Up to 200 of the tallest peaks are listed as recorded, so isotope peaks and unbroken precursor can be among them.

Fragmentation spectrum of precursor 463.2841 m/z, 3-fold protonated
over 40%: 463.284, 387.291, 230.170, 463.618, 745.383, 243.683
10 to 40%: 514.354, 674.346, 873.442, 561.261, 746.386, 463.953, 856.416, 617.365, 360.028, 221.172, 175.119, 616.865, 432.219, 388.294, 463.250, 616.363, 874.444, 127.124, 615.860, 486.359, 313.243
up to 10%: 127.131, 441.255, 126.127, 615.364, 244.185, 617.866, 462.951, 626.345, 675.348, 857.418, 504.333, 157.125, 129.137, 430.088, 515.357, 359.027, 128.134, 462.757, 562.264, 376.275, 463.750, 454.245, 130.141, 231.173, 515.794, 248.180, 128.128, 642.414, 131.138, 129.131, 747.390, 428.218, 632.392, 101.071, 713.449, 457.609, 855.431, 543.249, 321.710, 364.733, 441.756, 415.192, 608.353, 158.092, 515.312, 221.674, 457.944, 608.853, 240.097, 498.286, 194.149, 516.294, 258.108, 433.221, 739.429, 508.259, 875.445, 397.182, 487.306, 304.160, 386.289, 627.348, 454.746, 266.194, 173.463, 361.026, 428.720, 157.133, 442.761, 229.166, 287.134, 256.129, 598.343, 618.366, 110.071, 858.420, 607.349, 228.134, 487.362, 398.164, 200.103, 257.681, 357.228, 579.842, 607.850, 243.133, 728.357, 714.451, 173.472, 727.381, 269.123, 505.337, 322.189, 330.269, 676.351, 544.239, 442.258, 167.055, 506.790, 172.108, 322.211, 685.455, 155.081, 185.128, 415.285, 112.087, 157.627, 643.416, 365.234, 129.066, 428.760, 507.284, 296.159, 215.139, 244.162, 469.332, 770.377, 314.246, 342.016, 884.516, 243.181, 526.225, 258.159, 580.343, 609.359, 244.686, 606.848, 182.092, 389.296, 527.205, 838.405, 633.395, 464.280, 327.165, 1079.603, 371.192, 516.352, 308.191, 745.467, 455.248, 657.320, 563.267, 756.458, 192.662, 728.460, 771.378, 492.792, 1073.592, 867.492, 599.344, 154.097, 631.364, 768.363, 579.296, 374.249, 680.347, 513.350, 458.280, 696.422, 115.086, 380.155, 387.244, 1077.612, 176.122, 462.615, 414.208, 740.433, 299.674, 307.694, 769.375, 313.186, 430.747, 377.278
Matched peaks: 101.07: imm(Q) | 112.09: imm(R-NH3) | 126.13: reporter ion | 127.12: reporter ion | 127.13: reporter ion | 128.13: reporter ion | 128.13: reporter ion | 129.13: reporter ion | 129.14: reporter ion | 130.14: reporter ion | 131.14: reporter ion | 230.17: cleaved tag | 231.17: cleaved tag 13C | 258.16: b_2++ | 313.19: b_3-H2O++ | 322.19: b_3++ | 376.28: y_1 | 377.28: y_1 13C | 428.76: y_5-NH3++ | 457.61: prec-NH3+++ | 457.94: prec-NH3+++ 13C | 458.28: prec-NH3+++ 13C2 | 463.28: prec+++ | 463.62: prec+++ 13C | 463.95: prec+++ 13C2 | 487.31: y_2-NH3 | 492.79: y_6-H2O++ | 498.29: b_2-NH3 | 504.33: y_2 | 505.34: y_2 13C | 506.79: b_6++ | 515.31: b_2 | 615.36: y_3-NH3 | 626.35: b_3-NH3 | 627.35: b_3-NH3 13C | 632.39: y_3 | 633.40: y_3 13C | 728.46: a_4 | 739.43: b_4-NH3 | 740.43: b_4-NH3 13C | 756.46: b_4 | 867.49: b_5-NH3 | 884.52: b_5
Interpretation: [TMT6plex]-REQLQQK[TMT6plex] (probable)
PTMs: a TMT 6/10/11-plex tag on the N-terminus and a TMT 6/10/11-plex tag on K7
Formula: C54[13C]8H108N16[15N]2O17
Monoisotopic mass: 1386.8349 Da
Error: -3.2 ppm
Share of listed intensity explained: 33%
Cleavages seen: 5 of 6
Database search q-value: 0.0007

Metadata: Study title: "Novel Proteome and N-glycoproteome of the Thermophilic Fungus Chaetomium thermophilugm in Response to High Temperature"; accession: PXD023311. This one is from Thermochaetoides thermophila. Recorded for this sample: strain: CGMCC 3.17990; material: mycelium; medium: CCM medium; time: 3 days growth; temperature: 30, 50 and 55 °C mixed in one TMT set; fraction: 8. Proteolytic enzyme: trypsin. The fragmentation method was HCD, and the measurements were made on Q Exactive Plus.